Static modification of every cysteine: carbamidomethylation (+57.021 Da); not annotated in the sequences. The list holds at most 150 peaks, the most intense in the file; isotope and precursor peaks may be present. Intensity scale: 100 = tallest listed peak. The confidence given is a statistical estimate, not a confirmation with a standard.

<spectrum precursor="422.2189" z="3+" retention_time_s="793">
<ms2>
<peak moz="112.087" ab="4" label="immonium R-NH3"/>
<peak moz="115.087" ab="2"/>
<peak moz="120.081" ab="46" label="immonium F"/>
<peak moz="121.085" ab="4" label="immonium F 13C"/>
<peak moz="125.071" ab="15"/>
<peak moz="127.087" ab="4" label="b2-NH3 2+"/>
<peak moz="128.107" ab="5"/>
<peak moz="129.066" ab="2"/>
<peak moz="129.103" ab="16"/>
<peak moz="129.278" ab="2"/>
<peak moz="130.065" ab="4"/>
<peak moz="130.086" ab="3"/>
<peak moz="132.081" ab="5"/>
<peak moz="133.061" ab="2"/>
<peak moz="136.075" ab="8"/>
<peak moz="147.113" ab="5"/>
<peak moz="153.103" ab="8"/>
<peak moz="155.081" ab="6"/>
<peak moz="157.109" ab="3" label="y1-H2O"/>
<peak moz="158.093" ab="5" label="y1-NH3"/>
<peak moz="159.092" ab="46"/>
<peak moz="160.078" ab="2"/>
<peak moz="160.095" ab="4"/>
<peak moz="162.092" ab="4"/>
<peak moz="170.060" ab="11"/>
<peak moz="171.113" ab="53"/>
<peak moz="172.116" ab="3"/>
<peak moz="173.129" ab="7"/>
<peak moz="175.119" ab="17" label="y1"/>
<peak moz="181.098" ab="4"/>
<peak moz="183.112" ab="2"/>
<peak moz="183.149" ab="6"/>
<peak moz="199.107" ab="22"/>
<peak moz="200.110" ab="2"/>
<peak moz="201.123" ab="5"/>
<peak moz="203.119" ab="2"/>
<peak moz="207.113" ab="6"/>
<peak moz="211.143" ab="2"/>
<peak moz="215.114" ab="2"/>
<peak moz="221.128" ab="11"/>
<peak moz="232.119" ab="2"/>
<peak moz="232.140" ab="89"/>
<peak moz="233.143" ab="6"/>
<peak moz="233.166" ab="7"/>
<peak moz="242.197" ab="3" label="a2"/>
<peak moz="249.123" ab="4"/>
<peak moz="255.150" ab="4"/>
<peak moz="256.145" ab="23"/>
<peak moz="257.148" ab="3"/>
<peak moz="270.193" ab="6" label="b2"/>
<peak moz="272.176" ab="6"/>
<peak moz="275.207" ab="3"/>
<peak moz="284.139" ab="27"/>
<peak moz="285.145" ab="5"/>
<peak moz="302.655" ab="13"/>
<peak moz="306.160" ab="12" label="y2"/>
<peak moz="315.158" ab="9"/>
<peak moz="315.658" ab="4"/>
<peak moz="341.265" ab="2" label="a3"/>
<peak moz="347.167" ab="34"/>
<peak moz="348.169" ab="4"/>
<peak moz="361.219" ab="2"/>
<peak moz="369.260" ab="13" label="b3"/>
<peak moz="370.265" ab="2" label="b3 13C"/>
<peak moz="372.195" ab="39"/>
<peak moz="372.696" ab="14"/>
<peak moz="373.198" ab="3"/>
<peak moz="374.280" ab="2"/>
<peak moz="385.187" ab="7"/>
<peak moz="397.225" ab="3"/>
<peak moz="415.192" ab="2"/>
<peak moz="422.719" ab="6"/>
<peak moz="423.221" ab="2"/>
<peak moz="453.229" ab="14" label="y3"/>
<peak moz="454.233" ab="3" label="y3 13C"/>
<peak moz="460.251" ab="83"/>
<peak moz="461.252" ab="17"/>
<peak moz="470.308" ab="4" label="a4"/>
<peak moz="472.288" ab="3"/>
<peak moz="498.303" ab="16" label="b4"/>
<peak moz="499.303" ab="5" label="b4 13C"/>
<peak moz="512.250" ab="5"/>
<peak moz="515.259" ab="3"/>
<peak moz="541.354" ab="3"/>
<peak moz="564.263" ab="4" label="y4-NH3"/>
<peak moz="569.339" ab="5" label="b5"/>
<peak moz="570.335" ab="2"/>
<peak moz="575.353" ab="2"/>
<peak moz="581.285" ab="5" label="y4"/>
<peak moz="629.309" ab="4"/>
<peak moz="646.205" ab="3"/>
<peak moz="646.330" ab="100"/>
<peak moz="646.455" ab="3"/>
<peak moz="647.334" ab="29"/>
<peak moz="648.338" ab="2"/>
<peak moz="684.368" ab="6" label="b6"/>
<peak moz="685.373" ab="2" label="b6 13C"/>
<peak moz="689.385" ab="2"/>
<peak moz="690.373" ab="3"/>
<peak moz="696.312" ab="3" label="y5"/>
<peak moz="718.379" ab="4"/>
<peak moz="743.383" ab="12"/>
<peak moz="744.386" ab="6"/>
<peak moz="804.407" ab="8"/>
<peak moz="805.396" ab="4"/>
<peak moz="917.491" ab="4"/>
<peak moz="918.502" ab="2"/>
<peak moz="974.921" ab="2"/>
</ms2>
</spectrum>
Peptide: RIVEADQFMR (confidence 90%)
Chemical formula: C54H89N17O16S
Monoisotopic mass: 1263.6394 Da
Explained intensity: 17%
Taxon: Brachypodium distachyon
Observed mass: 1263.635 Da
Order not shown by the fragments: R1-I2

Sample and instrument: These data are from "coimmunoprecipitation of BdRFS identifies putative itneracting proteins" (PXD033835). Source species: Brachypodium distachyon. Digestion protease: trypsin. Acquired on Q Exactive HF with HCD.